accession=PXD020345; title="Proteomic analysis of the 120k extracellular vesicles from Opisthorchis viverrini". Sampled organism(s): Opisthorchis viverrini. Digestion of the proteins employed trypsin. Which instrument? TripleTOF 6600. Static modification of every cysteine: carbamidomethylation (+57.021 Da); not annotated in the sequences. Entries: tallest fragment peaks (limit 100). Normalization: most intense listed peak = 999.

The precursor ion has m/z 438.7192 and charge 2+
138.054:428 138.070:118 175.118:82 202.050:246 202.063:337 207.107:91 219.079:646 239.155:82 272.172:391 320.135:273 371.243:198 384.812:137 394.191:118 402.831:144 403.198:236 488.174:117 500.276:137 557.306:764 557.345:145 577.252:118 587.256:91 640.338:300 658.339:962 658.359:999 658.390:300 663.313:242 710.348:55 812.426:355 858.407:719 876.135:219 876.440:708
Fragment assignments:
y1: 175.118
b2: 219.079
y2: 272.172
b3: 320.135
y3: 371.243
y7-H2O++: 394.191
y7++: 403.198
b5-H2O: 488.174
y4: 500.276
y5: 557.306
b6-H2O: 587.256
y6-H2O: 640.338
y6: 658.359
Match: AM[+15.9949]TGEVPR - 0.90
Molecular formula: C35H61N11O13S; Calculated monoisotopic mass: 875.4171 Da; Mass error: +7.7 ppm; Intensity explained: 45%; Backbone bonds with an ion: 7 of 7; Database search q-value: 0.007